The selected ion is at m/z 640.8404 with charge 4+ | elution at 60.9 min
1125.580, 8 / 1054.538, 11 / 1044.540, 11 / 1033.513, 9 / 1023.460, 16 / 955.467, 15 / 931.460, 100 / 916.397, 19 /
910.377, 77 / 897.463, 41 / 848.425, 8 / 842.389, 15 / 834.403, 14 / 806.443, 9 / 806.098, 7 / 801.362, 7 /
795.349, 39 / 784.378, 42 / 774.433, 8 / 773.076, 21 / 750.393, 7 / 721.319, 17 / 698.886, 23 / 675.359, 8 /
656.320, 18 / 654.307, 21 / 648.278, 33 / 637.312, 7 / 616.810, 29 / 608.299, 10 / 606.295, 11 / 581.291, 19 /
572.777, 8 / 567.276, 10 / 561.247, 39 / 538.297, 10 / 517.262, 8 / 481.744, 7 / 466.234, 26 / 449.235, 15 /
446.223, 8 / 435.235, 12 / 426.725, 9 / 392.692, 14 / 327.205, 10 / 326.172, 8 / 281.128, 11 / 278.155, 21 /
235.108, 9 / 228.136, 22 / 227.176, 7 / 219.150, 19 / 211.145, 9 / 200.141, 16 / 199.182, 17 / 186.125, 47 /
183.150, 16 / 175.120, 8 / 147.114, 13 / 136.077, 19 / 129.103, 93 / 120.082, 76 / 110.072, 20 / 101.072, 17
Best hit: KVYFHTDAAQAVGKIPLDVNDMK
Estimated probability: 99%
Modified residues: none | Calculated mass: 2559.3155 Da | Intensity explained: 46% | Cleavages seen: 13 of 22 | Species: Homo sapiens | Neutral mass: 2559.332 Da | Order taken from the database: K1-H5, T6-D7, V12-K14, V19-D21
Labelled peaks:
y8: 931.460
y1-H2O: 129.103
Imm-F: 120.082
b11(2+): 616.810
y8(2+): 466.234
AVG internal: 228.136
y2: 278.155
Imm-H: 110.072
b10(2+): 581.291
Imm-Y: 136.077
y6: 721.319
Imm-Q: 101.072
y7: 834.403
y1: 147.114
y5: 606.295
y9: 1044.540
b11-NH3(2+): 608.299
b2-NH3: 211.145
b9: 1033.513
b15-H2O(2+): 806.443
b9(2+): 517.262
PLD internal: 326.172
b5: 675.359
b7(2+): 446.223
b10-NH3(2+): 572.777
b14-NH3(2+): 750.393
b8(2+): 481.744

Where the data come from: Species sampled: Homo sapiens. Conditions of this sample: extract: whole proteome; method: triplex SILAC (light/medium/heavy), basic reversed-phase fractionation, Q Exactive; silac mix: light DMSO, medium lenalidomide 1 uM, heavy lenalidomide 10 uM; fraction: 15. Protease: trypsin. Fragmentation mode: HCD.